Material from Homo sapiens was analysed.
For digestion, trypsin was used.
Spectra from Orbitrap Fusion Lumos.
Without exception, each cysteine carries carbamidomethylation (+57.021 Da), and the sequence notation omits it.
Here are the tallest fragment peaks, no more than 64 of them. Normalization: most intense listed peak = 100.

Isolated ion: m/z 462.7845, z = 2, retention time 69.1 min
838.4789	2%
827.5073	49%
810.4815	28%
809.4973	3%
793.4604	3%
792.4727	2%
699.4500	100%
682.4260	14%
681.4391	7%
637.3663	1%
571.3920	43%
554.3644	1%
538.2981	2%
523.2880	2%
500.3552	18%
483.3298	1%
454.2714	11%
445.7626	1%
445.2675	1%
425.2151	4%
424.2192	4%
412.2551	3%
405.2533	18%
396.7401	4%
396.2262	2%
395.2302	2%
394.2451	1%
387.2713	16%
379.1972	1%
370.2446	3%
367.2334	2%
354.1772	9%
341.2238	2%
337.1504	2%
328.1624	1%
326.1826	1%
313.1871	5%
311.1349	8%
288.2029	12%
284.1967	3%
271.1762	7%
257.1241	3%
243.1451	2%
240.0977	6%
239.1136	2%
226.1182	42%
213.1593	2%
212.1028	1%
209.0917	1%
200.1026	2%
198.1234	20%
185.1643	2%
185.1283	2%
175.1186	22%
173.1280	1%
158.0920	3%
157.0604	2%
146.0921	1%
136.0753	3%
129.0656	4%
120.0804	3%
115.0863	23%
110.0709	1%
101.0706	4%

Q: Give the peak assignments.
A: 175.1186 y1 +R, 288.2029 y2 +I, 387.2713 y3 +V, 500.3552 y4 +L, 571.3920 y5 +A, 699.4500 y6 +Q, 827.5073 y7 +Q, 226.1182 b2 +PQ, 354.1772 b3 +Q, 425.2151 b4 +A, 538.2981 b5 +L, 637.3663 b6 +V, 158.0920 y1-NH3, 271.1762 y2-NH3, 370.2446 y3-NH3, 483.3298 y4-NH3, 554.3644 y5-NH3, 682.4260 y6-NH3, 810.4815 y7-NH3, 209.0917 b2-NH3, 337.1504 b3-NH3, 198.1234 a2, 326.1826 a3, 454.2714 precursor-NH3 2+, 185.1283 int(AL), 185.1643 int(LV-CO), 200.1026 int(QA), 213.1593 int(LV), 257.1241 int(QQ), 284.1967 int(ALV), 313.1871 int(QAL), 328.1624 int(QQA), 412.2551 int(QALV), 101.0706 immonium Q

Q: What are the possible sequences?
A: PQQALVIR
Posterior probability: 99%

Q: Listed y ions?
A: y1, y2, y3, y4, y5, y6 and y7.

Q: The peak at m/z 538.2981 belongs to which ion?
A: Ion b5 is the peak at m/z 538.2981: the first 5 residues (PQQAL), charge 1+.